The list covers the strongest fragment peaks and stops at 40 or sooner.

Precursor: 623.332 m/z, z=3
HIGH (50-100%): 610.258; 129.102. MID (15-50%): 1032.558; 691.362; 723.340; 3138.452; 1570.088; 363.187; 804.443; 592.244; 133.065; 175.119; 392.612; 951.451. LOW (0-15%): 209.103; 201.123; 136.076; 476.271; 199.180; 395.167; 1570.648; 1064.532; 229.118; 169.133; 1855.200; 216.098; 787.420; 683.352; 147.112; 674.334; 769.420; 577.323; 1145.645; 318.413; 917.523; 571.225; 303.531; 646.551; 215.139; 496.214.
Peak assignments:
y1 +K: 147.112
y3 +SE: 363.187
y4 +L: 476.271
y5 +T: 577.323
y6 +N: 691.362
y7 +I: 804.443
y8 +L: 917.523
y9 +D: 1032.558
y10 +L: 1145.645
b2 +HA: 209.103
b4 +AD: 395.167
b5 +T: 496.214
b6 +N: 610.258
b7 +I: 723.340
b9 +LD: 951.451
b10 +L: 1064.532
y1-H2O: 129.102
y6-NH3: 674.334
y7-NH3: 787.420
b6-H2O: 592.244
internal LS: 201.123
internal TL: 215.139
internal TN: 216.098
internal LD: 229.118
Putative IDs:
- HAADTNILDLINTLSEK, probability 99%
Modifications: none
Molecular formula: C80H134N22O29
Theoretical neutral mass: 1866.9687 Da
Explained intensity: 71%
Cleavages seen: 13 of 16
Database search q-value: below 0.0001
Precursor neutral mass: 1866.974 Da

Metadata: The origin of the sample is Schistosoma mansoni. The sample: material: esophageal fragment; time: adult, 45 days after mouse infection. Peptides were generated by digestion with trypsin.